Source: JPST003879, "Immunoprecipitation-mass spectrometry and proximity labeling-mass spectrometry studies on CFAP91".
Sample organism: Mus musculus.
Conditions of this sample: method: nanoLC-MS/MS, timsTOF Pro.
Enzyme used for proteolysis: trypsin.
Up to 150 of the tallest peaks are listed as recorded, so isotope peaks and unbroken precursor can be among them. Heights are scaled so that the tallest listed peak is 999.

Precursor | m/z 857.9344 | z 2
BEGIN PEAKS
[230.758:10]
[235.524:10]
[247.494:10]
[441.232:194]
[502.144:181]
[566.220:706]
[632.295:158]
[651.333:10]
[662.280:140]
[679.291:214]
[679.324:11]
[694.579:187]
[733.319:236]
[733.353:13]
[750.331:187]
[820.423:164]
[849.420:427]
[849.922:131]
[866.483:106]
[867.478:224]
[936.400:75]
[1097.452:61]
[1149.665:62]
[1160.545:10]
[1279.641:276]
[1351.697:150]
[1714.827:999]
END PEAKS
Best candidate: [Carbamidomethyl]-SSGNYLAVTGADYIVK, 35%
Precursor neutral mass: 1713.854 Da
Identified fragments:
  1149.665 y11+
  566.220 b5+
  679.291 b6+
  750.331 b7+
  849.420 b8+
  662.280 b6-NH3+
  733.319 b7-NH3+